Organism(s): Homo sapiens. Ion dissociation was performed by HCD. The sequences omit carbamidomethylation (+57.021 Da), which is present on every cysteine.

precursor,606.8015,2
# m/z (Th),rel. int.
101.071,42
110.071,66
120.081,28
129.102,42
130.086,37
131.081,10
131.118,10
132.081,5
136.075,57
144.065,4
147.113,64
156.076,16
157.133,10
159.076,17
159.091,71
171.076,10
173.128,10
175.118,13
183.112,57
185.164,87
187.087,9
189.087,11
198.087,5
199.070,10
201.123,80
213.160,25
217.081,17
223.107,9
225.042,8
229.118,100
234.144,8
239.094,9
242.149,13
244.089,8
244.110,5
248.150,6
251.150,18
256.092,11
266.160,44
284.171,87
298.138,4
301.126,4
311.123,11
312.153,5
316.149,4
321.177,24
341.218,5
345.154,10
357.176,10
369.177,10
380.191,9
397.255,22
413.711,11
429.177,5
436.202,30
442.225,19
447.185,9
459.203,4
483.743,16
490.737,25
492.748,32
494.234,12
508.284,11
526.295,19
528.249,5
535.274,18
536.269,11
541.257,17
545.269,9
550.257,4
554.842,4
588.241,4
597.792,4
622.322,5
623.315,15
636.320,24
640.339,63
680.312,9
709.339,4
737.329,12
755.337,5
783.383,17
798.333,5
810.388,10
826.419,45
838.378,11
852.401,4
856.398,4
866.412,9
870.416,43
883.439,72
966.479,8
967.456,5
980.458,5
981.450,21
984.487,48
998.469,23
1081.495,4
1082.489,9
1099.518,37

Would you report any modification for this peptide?
None to report.

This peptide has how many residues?
10 amino acid residues.

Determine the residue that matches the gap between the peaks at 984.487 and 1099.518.
Gap 115.031: aspartate (D), residue mass 115.027.

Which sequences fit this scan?
LDTGWNELHK
Match confidence: high

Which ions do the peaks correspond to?
y1	147.113
y2	284.171
y3	397.255
y4	526.295
y5	640.339
y6	826.419
y6++	413.711
y7	883.439
y7++	442.225
y8	984.487
y8++	492.748
y9	1099.518
y9++	550.257
b2	229.118
y1-H2O	129.102
y1-NH3	130.086
y2-H2O	266.160
y4-H2O	508.284
y5-NH3	623.315
y7-NH3	866.412
y8-H2O	966.479
y8-NH3	967.456
y8-H2O++	483.743
y9-H2O	1081.495
y9-NH3	1082.489
y9-H2O++	541.257
b3-H2O	312.153
b4-H2O	369.177
b7-H2O	798.333
a2	201.123
p-H2O++	597.792
TG-CO internal	131.081
TG internal	159.076
DT-CO internal	189.087
DT-H2O internal	199.070
DT internal	217.081
LH internal	251.150
TGW internal	345.154
NEL internal	357.176
ELH internal	380.191
NELH internal	494.234
imm(H)	110.071
imm(W)	159.091

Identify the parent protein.
Spectrin beta chain, non-erythrocytic 1 (SPTBN1, Q01082), residues 1147 to 1156.

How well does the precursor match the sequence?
-4.2 ppm, based on a calculated m/z of 606.8040.

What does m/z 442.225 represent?
m/z 442.225 = y7++; the last 7 residues (GWNELHK), charge 2+.

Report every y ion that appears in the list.
y1, y2, y3, y4, y5, y6, y7, y8 and y9.